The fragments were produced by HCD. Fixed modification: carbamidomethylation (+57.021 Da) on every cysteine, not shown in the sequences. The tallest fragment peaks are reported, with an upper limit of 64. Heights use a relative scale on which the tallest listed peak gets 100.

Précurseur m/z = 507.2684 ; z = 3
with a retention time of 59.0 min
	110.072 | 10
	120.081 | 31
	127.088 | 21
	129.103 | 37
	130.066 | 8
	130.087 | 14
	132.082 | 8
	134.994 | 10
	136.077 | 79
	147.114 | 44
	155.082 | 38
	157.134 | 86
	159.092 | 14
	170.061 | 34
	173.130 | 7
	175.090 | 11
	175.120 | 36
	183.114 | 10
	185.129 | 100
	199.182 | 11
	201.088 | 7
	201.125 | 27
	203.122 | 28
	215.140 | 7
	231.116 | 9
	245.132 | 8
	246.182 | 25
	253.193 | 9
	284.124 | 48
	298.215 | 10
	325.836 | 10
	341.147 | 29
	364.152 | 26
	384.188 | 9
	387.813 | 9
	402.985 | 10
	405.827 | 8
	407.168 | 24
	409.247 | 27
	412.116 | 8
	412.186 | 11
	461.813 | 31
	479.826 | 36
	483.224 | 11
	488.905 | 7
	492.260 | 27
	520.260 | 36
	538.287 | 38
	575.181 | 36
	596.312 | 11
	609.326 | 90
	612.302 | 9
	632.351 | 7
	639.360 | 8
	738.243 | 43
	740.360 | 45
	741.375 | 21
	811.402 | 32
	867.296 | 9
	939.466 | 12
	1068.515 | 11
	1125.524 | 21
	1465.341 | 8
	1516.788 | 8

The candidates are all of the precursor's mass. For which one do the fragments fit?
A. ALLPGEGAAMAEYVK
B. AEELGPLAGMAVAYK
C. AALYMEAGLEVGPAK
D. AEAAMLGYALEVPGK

A, sequence ALLPGEGAAMAEYVK. How many b and y ions match? 12 for A, 2 for B, 1 for C and 2 for D.

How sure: 99%
Ions assigned: 127.088 [int PG-CO]; 129.103 [y1-H2O]; 130.087 [y1-NH3]; 136.077 [imm. Y]; 147.114 [y1]; 155.082 [int PG]; 157.134 [a2]; 185.129 [b2]; 201.088 [int AE]; 246.182 [y2]; 284.124 [int PGE]; 298.215 [b3]; 341.147 [int PGEG]; 364.152 [int AEY]; 409.247 [y3]; 412.186 [int PGEGA]; 483.224 [int PGEGAA]; 538.287 [y4]; 609.326 [y5]; 740.360 [y6]; 811.402 [y7]; 939.466 [y9]; 1068.515 [y10]; 1125.524 [y11]